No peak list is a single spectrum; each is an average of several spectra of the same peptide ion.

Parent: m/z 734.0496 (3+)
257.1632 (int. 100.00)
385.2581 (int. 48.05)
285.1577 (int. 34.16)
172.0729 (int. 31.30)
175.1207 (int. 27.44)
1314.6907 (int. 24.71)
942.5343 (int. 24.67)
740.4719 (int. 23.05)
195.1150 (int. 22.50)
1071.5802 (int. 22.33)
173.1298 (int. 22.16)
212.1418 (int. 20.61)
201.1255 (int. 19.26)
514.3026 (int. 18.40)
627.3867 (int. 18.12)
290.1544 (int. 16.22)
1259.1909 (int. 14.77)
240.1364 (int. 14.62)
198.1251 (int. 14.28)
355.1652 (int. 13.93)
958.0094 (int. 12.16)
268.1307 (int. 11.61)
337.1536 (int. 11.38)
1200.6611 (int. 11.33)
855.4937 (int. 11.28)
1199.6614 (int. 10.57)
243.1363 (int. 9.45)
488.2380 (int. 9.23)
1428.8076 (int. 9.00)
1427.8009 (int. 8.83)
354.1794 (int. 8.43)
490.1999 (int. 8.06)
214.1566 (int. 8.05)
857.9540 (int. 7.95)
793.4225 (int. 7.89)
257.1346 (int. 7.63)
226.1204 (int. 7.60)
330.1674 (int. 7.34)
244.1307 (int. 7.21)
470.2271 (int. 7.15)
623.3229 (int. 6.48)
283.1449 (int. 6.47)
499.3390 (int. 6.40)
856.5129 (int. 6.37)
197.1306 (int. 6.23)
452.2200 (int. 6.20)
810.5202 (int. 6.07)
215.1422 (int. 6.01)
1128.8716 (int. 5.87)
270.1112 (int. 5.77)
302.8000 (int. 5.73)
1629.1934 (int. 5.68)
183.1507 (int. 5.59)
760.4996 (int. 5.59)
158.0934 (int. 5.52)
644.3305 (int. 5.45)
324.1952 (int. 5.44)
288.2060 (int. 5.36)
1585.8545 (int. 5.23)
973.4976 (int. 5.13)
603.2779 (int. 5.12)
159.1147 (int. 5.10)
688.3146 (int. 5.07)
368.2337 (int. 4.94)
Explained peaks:
- 385.2581: y3
- 175.1207: y1
- 1314.6907: y11
- 942.5343: y8
- 740.4719: y6
- 1071.5802: y9
- 514.3026: y4
- 627.3867: y5
- 355.1652: b3-18
- 958.0094: y17^2
- 268.1307: b2-18
- 1200.6611: y10 13C
- 855.4937: y7
- 1199.6614: y10
- 1428.8076: y12 13C
- 1427.8009: y12
- 857.9540: y15^2
- 793.4225: y14^2
- 330.1674: internal SLE
- 158.0934: y1-17
- 288.2060: y2
- 1585.8545: y14
- 368.2337: y3-17
Interpretation: [Carboxymethyl]-NLSLESAIDKESDLLEPLR 99%
Modifications: carboxymethylation on the N-terminus
Matched intensity: 40%
Cleavages seen: 15 of 18
Species: Escherichia coli

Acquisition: Derived from Escherichia coli. Tandem mass spectra were obtained by HCD.